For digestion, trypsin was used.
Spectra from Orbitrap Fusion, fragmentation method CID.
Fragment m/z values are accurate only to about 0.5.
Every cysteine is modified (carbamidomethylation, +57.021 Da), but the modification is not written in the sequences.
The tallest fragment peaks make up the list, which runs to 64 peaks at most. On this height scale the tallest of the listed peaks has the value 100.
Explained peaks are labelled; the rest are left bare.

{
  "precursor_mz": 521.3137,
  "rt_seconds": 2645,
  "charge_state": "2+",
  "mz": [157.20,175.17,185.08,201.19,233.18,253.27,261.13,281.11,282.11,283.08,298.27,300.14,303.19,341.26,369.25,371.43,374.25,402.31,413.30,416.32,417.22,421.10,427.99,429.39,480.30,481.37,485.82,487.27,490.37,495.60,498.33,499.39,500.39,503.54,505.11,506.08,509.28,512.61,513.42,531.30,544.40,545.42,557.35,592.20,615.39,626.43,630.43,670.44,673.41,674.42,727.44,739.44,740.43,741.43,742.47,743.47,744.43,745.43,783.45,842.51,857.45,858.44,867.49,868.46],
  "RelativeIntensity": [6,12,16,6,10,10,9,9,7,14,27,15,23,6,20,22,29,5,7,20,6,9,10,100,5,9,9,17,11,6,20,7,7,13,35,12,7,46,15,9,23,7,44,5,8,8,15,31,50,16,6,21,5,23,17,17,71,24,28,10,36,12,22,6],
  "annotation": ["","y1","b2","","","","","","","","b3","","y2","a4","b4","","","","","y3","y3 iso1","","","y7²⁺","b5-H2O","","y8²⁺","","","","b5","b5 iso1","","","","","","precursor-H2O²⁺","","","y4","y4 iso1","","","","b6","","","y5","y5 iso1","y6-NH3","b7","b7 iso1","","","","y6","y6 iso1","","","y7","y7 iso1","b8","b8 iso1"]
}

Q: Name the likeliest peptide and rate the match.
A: ALLAEQLQR (99%)

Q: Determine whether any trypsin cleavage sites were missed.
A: None present.

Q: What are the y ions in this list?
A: y1, y2, y3, y4, y5, y6, y7 and y8.